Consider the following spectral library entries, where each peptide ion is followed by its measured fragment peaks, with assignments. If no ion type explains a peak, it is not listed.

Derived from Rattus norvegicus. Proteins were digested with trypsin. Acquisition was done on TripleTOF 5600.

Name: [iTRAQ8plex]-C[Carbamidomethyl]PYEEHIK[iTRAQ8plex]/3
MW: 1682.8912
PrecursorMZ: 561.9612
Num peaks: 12
110.071 777 imm(H)
136.076 73 imm(Y)
351.239 88 y3²⁺
390.167 102 internal PYE
437.259 117 a1
451.316 782 y1
465.236 999 b1
564.408 286 y2
701.473 99 y3
725.364 167 b3
854.404 139 b4
983.453 402 b5
Assignment confidence: 99%

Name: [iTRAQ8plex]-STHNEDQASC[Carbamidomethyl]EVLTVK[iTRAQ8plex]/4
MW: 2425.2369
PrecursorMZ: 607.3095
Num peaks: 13
392.244 144 b1
437.215 162 b5²⁺
451.314 999 y1
475.282 181 b2-H2O
494.741 365 b6²⁺
550.387 372 y2
558.773 396 b7²⁺
651.428 394 y3
782.326 183 b11²⁺
873.443 119 b5
988.461 219 b6
1187.538 73 b8
1256.584 74 b9-H2O
Assignment confidence: 99%

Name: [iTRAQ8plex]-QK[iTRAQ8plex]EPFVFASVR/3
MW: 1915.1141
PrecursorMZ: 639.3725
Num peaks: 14
175.120 426 y1
344.194 403 y3-NH3
405.275 192 a1
432.256 269 y4
433.266 866 b1
433.287 531 b2²⁺
491.261 229 internal PFVF
497.802 512 b3²⁺
562.298 274 y5-NH3
579.331 560 y5
619.863 199 b5²⁺
678.392 326 y6
825.457 241 y7
922.524 999 y8
Assignment confidence: 99%